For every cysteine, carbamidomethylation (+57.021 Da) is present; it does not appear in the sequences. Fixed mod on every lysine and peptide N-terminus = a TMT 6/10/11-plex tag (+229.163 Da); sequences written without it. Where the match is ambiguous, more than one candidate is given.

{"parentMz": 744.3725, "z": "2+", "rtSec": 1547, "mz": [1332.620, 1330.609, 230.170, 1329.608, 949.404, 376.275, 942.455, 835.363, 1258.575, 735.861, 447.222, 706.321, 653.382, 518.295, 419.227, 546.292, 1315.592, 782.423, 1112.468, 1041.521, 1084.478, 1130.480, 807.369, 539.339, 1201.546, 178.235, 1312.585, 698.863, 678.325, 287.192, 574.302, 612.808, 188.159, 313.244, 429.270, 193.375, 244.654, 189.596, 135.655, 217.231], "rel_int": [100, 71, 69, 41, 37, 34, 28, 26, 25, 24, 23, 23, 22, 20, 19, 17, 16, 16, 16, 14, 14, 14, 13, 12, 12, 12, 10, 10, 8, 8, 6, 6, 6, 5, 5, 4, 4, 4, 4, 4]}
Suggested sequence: GCVCENYK, probability 0.99
Calculated mass: 1486.7314 Da | Mass error: -0.7 ppm | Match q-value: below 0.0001 | Species: Felis catus
Fragment ions:
- tag ion, 230.170
- b1+, 287.192
- y1+, 376.275
- a2+, 419.227
- b2+, 447.222
- a3+, 518.295
- y2+, 539.339
- b3+, 546.292
- y3+, 653.382
- a4+, 678.325
- b4+, 706.321
- parent-NH3++, 735.861
- y4+, 782.423
- a5+, 807.369
- b5+, 835.363
- y5+, 942.455
- b6+, 949.404
- y6+, 1041.521
- a7+, 1084.478
- b7+, 1112.468
- y7+, 1201.546

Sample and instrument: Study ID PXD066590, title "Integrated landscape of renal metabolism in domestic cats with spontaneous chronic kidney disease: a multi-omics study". Sample: Felis catus. Conditions of this sample: material: kidney medulla. Proteins were proteolysed with trypsin. Tandem mass spectra were obtained on Orbitrap Fusion Lumos.